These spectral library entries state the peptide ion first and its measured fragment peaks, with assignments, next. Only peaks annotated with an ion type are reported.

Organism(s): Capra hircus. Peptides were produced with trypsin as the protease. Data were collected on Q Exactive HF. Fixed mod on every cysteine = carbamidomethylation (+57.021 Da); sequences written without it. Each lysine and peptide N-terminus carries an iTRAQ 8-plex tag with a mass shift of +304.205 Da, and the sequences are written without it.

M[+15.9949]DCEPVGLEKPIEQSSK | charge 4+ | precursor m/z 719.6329
> 856.343; 100 b4
> 305.209; 56 cleaved tag
> 451.315; 51 y1
> 452.246; 50 b1
> 567.272; 45 b2
> 1092.617; 45 y7
> 102.055; 43 imm E
> 625.383; 42 y3
> 792.344; 39 b4-CH4SO
> 538.347; 39 y2
> 503.274; 30 b2-CH4SO
> 727.304; 25 b3
> 732.448; 23 internal-GLEK
> 912.528; 22 y11++
> 101.072; 19 imm Q
> 882.476; 19 y5
> 133.043; 19 imm C(cam)
> 828.347; 18 a4
> 1109.478; 17 b7
> 663.305; 16 b3-CH4SO
> 753.435; 15 y4
Conf.: 0.99

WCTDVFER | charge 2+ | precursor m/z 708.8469
> 175.119; 100 y1
> 550.299; 92 y4
> 926.402; 39 y7
> 867.391; 35 b4
> 451.229; 20 y3
> 377.114; 19 internal-CTD
> 766.375; 18 y6
> 158.093; 14 y1-NH3
> 491.287; 13 b1
> 277.117; 13 internal-FE
> 434.205; 13 y3-NH3
> 287.135; 12 y2-NH3
> 665.326; 12 y5
> 112.087; 10 imm R-NH3
> 966.468; 10 b5
> 476.181; 9 internal-CTDV
> 463.294; 9 a1
> 304.163; 8 y2
> 247.145; 6 internal-VF
> 648.294; 6 y5-NH3
> 133.043; 6 imm C(cam)
> 102.055; 6 imm E
> 249.124; 6 internal-FE-CO
Conf.: 0.99